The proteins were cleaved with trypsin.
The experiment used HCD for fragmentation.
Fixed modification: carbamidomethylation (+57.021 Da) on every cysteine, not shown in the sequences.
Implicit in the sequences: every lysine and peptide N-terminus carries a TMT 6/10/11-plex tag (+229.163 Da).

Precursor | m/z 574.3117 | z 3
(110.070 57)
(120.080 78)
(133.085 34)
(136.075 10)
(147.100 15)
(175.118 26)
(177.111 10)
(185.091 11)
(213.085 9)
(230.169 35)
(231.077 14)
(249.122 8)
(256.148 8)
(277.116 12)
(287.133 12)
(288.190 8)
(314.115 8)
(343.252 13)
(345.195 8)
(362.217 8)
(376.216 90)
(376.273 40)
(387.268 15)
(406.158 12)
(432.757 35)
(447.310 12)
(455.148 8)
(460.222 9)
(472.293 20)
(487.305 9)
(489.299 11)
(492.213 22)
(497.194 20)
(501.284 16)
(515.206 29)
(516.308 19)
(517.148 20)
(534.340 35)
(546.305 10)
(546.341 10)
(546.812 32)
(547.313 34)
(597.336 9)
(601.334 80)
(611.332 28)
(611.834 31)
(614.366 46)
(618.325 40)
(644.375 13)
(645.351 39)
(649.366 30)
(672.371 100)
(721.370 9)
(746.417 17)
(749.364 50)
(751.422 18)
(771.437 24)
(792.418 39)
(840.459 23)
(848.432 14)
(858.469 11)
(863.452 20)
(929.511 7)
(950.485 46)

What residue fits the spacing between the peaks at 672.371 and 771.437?
The spacing comes out at 99.066. That corresponds to valine (V), residue mass 99.068.

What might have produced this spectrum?
IEEAVSAFEELVR
Assignment confidence: confident, 99%
Runners-up: none

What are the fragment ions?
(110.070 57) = none
(120.080 78) = imm F
(133.085 34) = none
(136.075 10) = none
(147.100 15) = none
(175.118 26) = y1
(177.111 10) = none
(185.091 11) = none
(213.085 9) = none
(230.169 35) = cleaved tag
(231.077 14) = none
(249.122 8) = none
(256.148 8) = none
(277.116 12) = none
(287.133 12) = none
(288.190 8) = none
(314.115 8) = none
(343.252 13) = b1
(345.195 8) = none
(362.217 8) = none
(376.216 90) = none
(376.273 40) = none
(387.268 15) = y3
(406.158 12) = FEE internal
(432.757 35) = none
(447.310 12) = none
(455.148 8) = none
(460.222 9) = none
(472.293 20) = b2
(487.305 9) = none
(489.299 11) = none
(492.213 22) = none
(497.194 20) = none
(501.284 16) = none
(515.206 29) = none
(516.308 19) = y4
(517.148 20) = none
(534.340 35) = none
(546.305 10) = none
(546.341 10) = none
(546.812 32) = none
(547.313 34) = none
(597.336 9) = none
(601.334 80) = b3
(611.332 28) = none
(611.834 31) = none
(614.366 46) = none
(618.325 40) = none
(644.375 13) = a4
(645.351 39) = y5
(649.366 30) = none
(672.371 100) = b4
(721.370 9) = none
(746.417 17) = none
(749.364 50) = none
(751.422 18) = none
(771.437 24) = b5
(792.418 39) = y6
(840.459 23) = b6-H2O
(848.432 14) = none
(858.469 11) = b6
(863.452 20) = y7
(929.511 7) = b7
(950.485 46) = y8